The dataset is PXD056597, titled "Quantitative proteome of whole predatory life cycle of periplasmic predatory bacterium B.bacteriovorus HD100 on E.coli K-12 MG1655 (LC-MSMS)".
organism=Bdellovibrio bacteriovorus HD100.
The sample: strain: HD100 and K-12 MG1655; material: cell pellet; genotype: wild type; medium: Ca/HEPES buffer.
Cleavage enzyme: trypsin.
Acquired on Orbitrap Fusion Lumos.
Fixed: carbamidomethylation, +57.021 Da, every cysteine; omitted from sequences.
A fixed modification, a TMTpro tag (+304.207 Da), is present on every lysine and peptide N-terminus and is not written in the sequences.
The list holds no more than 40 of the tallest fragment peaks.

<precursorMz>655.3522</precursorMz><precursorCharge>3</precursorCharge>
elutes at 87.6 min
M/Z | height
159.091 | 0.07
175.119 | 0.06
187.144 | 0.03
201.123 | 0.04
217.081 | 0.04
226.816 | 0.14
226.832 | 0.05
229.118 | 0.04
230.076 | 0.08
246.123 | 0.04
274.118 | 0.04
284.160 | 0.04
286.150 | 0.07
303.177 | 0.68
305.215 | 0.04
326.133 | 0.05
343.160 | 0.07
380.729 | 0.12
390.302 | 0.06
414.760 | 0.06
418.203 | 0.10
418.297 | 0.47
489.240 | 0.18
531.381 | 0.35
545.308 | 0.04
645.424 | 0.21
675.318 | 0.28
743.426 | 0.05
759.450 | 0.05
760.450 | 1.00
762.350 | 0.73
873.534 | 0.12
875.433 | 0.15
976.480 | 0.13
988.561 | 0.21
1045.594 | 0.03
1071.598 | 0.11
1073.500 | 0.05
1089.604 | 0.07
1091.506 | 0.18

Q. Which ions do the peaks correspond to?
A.
159.091,imm(W)
175.119,y1
201.123,internal-LS
217.081,internal-DT
229.118,internal-DL
230.076,internal-ND
246.123,internal-SW-CO
274.118,internal-SW
286.150,y2-NH3
303.177,y2
305.215,whole tag
343.160,internal-LND
390.302,a1
418.203,y3
418.297,b1
489.240,y4
531.381,b2
645.424,b3
675.318,y5
743.426,b4-NH3
760.450,b4
762.350,y6
873.534,b5
875.433,y7
976.480,y8
988.561,b6
1071.598,b7-H2O
1073.500,y9-H2O
1089.604,b7
1091.506,y9

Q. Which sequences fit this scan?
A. {"LLNDLDTLSWADQR": "99%"}

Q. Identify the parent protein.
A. Enoyl-CoA hydratase/isomerase family protein (Bd3579, Q6MHG6), residues 212 to 225.

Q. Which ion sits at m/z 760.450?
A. That's b4 at m/z 760.450, in other words the first 4 residues (LLND), charge 1+.

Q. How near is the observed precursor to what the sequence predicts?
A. Theory gives m/z 655.3518; the error is then +0.6 ppm.